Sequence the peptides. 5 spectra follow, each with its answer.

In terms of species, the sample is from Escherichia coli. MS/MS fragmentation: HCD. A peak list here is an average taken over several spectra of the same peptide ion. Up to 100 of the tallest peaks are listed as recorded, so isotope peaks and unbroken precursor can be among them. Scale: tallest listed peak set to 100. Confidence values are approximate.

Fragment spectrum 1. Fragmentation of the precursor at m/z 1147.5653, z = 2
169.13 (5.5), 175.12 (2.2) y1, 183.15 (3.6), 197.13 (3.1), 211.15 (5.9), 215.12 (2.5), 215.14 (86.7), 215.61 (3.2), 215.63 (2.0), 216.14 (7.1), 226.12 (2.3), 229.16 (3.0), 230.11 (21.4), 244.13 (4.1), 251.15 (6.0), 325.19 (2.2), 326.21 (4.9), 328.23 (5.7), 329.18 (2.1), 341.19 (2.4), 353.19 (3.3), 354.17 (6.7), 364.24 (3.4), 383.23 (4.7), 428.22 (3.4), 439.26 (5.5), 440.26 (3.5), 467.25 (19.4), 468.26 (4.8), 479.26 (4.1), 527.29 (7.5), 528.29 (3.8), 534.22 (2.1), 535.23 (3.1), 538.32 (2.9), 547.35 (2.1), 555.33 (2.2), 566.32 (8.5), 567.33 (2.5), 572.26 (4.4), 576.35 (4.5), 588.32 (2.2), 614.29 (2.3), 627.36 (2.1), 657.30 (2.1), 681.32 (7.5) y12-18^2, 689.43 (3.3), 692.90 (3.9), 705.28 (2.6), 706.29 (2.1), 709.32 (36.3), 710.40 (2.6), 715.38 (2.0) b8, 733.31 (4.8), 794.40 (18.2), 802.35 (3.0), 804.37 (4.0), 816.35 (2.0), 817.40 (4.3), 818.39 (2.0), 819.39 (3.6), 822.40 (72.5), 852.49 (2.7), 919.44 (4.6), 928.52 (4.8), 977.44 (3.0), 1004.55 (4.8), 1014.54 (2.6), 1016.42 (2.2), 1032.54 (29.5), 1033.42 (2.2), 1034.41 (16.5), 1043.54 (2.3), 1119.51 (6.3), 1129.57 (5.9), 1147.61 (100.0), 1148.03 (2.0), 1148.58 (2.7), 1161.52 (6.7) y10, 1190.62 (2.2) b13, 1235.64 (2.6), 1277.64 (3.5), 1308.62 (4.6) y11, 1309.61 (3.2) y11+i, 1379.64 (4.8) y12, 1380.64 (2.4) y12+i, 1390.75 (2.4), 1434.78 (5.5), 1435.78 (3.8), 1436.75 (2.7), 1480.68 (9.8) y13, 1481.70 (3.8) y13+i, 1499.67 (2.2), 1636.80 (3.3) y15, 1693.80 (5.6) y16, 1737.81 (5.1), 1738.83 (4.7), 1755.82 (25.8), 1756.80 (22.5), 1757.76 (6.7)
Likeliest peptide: VVITGMGGVTAFGENWQDVSAR
Match probability: 0.90
Explained intensity: 7%

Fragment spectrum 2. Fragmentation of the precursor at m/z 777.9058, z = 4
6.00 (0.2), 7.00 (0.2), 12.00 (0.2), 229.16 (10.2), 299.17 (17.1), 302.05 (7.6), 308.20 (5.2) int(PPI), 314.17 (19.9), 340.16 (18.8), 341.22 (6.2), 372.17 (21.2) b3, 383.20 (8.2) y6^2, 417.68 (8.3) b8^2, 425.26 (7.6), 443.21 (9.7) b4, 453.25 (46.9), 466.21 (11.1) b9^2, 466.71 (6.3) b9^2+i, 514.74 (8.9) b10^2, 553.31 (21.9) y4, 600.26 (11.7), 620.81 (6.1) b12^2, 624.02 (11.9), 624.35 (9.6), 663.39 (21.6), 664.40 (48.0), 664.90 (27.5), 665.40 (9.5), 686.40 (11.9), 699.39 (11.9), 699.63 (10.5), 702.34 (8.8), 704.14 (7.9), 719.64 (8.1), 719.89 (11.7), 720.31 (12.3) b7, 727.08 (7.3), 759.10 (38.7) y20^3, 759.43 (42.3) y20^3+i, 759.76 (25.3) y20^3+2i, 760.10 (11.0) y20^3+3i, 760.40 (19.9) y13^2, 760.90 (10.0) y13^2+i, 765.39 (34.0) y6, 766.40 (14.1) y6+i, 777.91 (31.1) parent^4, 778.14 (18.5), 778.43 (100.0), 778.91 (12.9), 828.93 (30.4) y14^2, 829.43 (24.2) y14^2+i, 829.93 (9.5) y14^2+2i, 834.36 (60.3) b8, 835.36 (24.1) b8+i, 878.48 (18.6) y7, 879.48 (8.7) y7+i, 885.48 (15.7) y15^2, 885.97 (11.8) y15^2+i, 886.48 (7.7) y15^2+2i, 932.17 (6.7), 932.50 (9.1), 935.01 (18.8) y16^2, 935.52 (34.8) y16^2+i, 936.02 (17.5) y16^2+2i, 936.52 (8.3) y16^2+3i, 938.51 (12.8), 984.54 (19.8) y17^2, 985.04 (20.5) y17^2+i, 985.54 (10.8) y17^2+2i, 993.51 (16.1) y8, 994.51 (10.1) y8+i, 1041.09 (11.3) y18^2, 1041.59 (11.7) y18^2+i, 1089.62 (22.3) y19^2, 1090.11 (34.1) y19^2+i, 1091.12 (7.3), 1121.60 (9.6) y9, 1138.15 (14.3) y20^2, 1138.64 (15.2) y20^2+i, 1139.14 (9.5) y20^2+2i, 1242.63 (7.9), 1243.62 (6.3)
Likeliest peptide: YAHAGGYNPPIVVIHGNQVKDLPDSYKR
Match probability: 0.99
Explained intensity: 61%

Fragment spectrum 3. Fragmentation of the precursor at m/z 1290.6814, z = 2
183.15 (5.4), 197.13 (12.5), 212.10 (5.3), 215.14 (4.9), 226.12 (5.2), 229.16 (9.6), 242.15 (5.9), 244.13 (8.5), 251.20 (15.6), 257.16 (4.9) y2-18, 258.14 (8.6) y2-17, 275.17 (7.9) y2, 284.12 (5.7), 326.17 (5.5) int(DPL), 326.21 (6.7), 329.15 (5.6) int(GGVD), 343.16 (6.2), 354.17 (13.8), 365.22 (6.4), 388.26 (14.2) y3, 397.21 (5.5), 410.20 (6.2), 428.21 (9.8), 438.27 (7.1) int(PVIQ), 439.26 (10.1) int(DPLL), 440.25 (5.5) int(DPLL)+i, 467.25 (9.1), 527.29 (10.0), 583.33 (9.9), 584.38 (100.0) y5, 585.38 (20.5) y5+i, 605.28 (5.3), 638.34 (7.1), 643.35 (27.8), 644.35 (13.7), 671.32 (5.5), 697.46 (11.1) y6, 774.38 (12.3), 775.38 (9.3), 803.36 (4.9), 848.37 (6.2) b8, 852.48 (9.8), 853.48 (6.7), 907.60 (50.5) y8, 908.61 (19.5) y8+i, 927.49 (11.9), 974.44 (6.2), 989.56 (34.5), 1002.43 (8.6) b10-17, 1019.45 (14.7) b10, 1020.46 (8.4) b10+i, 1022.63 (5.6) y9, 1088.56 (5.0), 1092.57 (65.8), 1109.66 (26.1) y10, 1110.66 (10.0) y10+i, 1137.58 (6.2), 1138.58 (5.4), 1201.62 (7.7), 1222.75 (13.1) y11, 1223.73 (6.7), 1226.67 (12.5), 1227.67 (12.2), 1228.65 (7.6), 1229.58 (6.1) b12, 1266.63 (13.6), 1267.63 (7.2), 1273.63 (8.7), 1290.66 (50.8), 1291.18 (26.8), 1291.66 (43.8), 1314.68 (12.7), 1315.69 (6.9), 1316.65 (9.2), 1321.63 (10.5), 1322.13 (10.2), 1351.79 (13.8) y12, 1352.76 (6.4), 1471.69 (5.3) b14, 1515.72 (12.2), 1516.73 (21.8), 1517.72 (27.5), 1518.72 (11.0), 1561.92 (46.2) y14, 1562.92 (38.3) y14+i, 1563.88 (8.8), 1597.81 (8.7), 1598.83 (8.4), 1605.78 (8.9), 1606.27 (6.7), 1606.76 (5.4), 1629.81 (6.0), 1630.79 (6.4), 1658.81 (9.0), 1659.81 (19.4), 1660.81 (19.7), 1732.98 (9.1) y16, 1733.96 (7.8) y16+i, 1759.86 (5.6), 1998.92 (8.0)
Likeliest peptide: YVGGVDEQGNPIEISDPLLPVIQK
Match probability: 0.99
Explained intensity: 37%

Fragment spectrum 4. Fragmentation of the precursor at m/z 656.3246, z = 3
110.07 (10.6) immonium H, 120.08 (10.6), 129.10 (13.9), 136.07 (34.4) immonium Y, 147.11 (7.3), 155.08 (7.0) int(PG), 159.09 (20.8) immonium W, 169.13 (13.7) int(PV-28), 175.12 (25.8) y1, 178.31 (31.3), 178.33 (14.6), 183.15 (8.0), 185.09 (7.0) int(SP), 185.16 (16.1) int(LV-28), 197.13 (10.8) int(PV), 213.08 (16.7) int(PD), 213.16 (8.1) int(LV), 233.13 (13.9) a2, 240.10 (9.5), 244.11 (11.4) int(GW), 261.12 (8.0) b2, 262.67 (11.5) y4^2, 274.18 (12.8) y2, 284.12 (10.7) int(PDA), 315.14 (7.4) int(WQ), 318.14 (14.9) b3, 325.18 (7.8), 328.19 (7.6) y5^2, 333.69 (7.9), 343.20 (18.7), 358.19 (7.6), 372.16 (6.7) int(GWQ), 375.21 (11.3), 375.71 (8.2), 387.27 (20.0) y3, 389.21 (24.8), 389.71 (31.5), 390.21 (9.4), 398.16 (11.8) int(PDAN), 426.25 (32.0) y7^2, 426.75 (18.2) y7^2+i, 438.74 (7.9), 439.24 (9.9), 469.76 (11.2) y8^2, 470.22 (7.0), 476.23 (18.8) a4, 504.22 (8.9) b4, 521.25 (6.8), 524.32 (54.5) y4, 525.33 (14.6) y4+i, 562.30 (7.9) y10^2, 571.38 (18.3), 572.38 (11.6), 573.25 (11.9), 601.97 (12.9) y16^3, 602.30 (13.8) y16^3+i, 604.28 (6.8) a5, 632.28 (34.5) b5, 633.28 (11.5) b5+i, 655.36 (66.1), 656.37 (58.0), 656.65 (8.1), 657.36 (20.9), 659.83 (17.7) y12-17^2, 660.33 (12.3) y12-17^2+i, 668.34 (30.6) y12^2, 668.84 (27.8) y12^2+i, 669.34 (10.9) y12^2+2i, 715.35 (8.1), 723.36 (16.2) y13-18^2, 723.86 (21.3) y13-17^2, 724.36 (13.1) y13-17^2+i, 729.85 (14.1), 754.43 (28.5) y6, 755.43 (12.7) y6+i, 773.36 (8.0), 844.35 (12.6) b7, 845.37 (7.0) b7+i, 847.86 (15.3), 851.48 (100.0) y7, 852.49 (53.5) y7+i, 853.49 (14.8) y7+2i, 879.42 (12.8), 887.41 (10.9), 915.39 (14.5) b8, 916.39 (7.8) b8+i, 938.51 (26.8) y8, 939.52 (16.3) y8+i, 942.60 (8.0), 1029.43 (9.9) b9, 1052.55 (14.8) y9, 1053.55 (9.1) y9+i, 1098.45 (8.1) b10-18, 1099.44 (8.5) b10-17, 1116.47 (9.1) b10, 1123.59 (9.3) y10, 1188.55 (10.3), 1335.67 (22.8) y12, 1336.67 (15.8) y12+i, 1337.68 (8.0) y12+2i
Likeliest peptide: YPGWQPDANSPVMHLVR
Match probability: 0.95
Explained intensity: 67%

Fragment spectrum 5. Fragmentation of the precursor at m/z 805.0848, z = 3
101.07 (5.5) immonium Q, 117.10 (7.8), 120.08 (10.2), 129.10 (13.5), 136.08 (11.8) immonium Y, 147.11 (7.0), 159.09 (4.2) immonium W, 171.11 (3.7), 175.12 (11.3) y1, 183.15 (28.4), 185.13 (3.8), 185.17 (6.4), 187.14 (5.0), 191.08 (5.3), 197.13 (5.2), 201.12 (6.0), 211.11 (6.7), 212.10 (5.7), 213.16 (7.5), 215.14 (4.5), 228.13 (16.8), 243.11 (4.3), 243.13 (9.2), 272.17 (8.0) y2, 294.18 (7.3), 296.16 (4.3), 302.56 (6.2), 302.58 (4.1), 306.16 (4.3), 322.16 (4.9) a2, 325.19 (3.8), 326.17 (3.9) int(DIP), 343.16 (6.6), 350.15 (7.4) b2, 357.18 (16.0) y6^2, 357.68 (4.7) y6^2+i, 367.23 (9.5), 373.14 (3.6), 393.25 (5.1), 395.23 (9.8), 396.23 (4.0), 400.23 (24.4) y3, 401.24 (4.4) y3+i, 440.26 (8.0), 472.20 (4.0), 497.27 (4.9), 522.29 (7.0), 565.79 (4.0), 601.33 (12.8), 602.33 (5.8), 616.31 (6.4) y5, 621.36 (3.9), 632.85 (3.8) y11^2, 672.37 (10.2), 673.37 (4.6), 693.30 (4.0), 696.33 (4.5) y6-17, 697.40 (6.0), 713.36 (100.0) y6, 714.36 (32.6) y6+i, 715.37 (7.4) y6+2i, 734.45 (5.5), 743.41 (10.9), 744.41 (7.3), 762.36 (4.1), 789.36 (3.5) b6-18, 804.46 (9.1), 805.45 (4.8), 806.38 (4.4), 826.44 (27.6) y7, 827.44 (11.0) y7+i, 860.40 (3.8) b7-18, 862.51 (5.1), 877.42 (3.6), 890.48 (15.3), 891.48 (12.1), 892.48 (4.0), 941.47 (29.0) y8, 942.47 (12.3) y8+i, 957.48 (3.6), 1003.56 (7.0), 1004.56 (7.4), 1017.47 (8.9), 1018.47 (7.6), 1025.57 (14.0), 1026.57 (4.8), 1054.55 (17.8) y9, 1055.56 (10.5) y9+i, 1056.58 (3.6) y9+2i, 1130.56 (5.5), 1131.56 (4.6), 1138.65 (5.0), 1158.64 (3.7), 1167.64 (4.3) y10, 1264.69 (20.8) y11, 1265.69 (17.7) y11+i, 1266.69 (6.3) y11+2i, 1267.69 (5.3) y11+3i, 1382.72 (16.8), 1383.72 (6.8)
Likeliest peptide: YWQN[Deamidated]TLAGTLPILDIPTDQPR
Match probability: 0.98
Explained intensity: 47%